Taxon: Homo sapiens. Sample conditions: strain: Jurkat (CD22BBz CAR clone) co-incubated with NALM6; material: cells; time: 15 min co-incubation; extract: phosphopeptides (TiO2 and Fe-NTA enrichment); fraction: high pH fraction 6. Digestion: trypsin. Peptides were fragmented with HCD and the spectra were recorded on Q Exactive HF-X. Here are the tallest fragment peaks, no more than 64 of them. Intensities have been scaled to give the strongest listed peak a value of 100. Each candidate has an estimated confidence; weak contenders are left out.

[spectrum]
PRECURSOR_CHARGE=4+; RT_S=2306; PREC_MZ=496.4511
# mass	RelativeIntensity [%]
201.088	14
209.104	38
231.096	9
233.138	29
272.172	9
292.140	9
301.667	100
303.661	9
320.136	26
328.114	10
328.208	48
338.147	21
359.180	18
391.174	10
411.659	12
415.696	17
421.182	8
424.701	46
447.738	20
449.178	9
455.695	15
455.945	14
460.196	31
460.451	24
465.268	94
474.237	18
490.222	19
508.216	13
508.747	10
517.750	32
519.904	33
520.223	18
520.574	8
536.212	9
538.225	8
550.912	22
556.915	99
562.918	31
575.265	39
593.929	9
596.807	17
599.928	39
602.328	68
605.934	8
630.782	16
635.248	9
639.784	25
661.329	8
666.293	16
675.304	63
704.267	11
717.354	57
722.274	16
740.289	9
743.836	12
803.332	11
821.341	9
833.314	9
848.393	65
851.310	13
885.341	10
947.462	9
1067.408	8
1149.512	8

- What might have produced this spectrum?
  S(+79.97)EEAHAEDSVMDHHFR(+6.02) (prob. 0.99)

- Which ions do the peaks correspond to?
  201.088: EA internal; 209.104: AH internal; 233.138: y3++; 301.667: y4++; 320.136: EAH-H2O internal; 328.114: b3-H3PO4; 328.208: y2; 338.147: EAH internal; 359.180: y5++; 415.696: y6-H2O++; 424.701: y6++; 465.268: y3; 474.237: y7++; 508.747: y8-H2O++; 517.750: y8++; 519.904: y13+++; 536.212: b5-H3PO4; 562.918: y14+++; 575.265: y9++; 602.328: y4; 605.934: y15+++; 630.782: y10-H2O++; 639.784: y10++; 666.293: y11-H2O++; 675.304: y11++; 717.354: y5; 743.836: y12++; 848.393: y6; 851.310: b8-H3PO4; 947.462: y7; 1149.512: y9

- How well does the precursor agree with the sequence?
  Theoretical m/z 496.4503; mass error +1.6 ppm.

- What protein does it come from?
  SERPINE1 mRNA-binding protein 1 (SERBP1, Q8NC51), residues 330 to 345.